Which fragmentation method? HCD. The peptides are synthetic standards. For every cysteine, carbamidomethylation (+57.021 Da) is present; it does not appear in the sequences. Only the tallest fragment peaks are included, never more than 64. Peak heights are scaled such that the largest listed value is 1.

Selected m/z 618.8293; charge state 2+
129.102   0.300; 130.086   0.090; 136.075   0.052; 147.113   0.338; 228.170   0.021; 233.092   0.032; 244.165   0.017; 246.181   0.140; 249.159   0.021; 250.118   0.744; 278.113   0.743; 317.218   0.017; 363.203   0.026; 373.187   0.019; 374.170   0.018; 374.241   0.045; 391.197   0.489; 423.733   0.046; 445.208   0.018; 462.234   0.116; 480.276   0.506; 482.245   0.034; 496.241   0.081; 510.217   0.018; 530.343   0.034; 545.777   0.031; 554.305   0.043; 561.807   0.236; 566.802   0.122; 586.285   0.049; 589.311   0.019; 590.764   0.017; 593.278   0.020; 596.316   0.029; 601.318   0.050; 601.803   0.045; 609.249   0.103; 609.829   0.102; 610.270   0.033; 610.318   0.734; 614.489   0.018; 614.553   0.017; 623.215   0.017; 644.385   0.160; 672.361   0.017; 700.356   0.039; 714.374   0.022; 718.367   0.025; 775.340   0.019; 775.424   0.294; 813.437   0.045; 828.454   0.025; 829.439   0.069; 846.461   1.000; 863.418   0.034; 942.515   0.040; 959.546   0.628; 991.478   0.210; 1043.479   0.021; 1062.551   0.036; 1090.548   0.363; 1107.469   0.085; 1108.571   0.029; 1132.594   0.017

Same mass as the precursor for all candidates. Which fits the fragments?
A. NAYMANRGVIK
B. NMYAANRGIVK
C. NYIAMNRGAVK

It's C: NYIAMNRGAVK. How many b and y ions match? 4 for A, 7 for B and 21 for C.

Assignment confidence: 0.99
Ions assigned: 147.11 is y1, 246.18 is y2, 317.22 is y3, 374.24 is y4, 530.34 is y5, 644.39 is y6, 775.42 is y7, 846.46 is y8, 423.73 is y8++, 959.55 is y9, 480.28 is y9++, 561.81 is y10++, 278.11 is b2, 391.20 is b3, 462.23 is b4, 593.28 is b5, 863.42 is b7, 991.48 is b9, 496.24 is b9++, 1090.55 is b10, 545.78 is b10++, 129.10 is y1-H2O, 130.09 is y1-NH3, 228.17 is y2-H2O, 829.44 is y8-NH3, 942.52 is y9-NH3, 373.19 is b3-H2O, 374.17 is b3-NH3, 445.21 is b4-NH3, 250.12 is a2, 363.20 is a3, 1062.55 is a10, 609.83 is parent-H2O++, 610.32 is parent-NH3++, 136.08 is Imm-Y